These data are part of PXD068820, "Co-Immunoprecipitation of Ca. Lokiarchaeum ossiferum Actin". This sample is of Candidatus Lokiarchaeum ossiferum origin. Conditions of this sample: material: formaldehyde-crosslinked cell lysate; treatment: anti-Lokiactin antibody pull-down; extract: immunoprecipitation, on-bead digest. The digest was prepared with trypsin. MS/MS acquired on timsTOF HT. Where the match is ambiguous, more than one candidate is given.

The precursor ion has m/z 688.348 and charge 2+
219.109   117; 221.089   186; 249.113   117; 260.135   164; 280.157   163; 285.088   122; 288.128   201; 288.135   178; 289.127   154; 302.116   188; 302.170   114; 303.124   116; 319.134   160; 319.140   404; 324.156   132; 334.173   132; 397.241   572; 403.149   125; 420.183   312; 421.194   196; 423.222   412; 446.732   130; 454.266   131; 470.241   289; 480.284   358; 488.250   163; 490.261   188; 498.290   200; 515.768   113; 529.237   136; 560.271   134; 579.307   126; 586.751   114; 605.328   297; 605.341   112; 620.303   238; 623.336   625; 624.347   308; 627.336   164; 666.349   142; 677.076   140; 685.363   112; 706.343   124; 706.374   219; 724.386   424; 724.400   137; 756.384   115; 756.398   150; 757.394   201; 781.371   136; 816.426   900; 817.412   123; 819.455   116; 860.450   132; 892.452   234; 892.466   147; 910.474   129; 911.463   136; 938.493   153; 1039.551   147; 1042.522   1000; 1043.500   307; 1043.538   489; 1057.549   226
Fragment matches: 319.140 = y2 +WN, 420.183 = y3 +T, 620.303 = y5 +TV, 816.426 = y7 +PV, 1042.522 = y9 +PE, 221.089 = b2 +GY, 334.173 = b3 +L, 560.271 = b5 +PE, 756.398 = b7 +PV, 1057.549 = b10 +TVT, 302.116 = y2-NH3, 938.493 = b9-H2O, 1039.551 = b10-H2O, 302.170 = int. TVT, 324.156 = int. PEP, 397.241 = int. PVTV, 423.222 = int. PEPV, 488.250 = int. TVTW, 498.290 = int. PVTVT, 623.336 = int. PEPVTV
Candidate: GYLPEPVTVTWN
Match confidence: very high, 99%
Other candidates: none in contention
Chemical formula: C65H94N14O19
Calculated monoisotopic mass: 1374.6820 Da
Explained intensity: 45%
Backbone bonds with an ion: 6 of 11
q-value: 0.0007
Order not fixed by the main ion series: G1-Y2, P4-E5, P6-V7, T8-V9, W11-N12